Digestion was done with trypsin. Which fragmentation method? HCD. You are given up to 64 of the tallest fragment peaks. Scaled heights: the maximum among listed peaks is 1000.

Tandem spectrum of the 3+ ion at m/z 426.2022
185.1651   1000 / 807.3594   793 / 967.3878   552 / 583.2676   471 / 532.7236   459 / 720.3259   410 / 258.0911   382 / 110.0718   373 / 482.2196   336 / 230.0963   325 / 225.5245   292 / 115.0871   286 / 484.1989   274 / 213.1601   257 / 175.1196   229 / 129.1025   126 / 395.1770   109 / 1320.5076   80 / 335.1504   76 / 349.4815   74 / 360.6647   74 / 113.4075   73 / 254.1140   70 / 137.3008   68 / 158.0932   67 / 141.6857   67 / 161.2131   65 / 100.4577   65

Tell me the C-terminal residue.
Arginine, symbol R.

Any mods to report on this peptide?
Yes, it has carbamidomethylation on C4 and carbamidomethylation on C9.

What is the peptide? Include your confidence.
VLPC[Carbamidomethyl]SHTFC[Carbamidomethyl]R
Match probability: 99%

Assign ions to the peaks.
110.0718 → imm(H)
158.0932 → y1-NH3
175.1196 → y1
185.1651 → a2
213.1601 → b2
230.0963 → int PC[Carbamidomethyl]-CO
258.0911 → int PC[Carbamidomethyl]
335.1504 → y2
360.6647 → y5++
395.1770 → y6-H2O++
482.2196 → y3
484.1989 → y7++
532.7236 → y8++
583.2676 → y4
720.3259 → y5
807.3594 → y6
967.3878 → y7

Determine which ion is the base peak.
What appears at m/z 185.1651 is a2, namely the first 2 residues (VL), charge 1+, minus CO.

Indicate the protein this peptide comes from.
Tripartite motif-containing protein 59 (Trim59, Q922Y2), residues 22 to 31.